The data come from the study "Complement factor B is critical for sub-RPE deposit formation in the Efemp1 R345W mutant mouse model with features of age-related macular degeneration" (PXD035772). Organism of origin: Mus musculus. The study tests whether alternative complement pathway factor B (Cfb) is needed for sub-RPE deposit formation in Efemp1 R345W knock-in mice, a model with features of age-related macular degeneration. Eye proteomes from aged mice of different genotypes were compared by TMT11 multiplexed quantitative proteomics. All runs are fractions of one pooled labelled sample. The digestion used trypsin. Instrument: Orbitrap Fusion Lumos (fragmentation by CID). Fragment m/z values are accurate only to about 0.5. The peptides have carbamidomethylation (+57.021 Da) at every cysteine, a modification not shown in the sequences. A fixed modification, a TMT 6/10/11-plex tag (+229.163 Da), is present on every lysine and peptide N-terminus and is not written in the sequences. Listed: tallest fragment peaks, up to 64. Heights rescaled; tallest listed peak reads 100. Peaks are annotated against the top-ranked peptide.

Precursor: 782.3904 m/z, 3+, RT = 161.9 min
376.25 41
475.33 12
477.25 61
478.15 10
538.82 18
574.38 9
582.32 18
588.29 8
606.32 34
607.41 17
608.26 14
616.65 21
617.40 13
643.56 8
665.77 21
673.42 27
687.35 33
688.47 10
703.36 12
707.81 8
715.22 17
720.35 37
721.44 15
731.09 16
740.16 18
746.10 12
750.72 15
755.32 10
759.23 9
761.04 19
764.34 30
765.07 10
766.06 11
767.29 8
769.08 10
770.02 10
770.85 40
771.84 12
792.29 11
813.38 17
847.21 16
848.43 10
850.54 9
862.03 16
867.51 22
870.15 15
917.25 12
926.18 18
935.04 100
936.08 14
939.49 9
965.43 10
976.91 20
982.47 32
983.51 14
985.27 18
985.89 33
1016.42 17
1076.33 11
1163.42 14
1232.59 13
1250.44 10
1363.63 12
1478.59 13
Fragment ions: y1 376.25, y2 477.25, y3 606.32, y4 720.35, y5 867.51, y6 982.47, b3 574.38, b4 687.35, b7 1076.33, b8 1163.42, b8^2 582.32, b9 1250.44, b10 1363.63, b11 1478.59, b12^2 813.38, b14^2 935.04, b15^2 985.89, y3-H2O 588.29, y4-NH3 703.36, y6-NH3 965.43, b10-H2O^2 673.42, a2 475.33, y2+i 478.15, y3+i 607.41, b4+i 688.47, y4+i 721.44, y6+i 983.51
Sequences that fit:
- ICALCNDSSLDFNETK | secure
Modified residues: only the fixed ones | Elemental formula: C93[13C]8H163N23[15N]2O34S2 | Backbone bonds with an ion: 11 of 15 | Species: Mus musculus | Precursor neutral mass: 2344.149 Da | Stretches of unproven order: I1-A3, C5-D7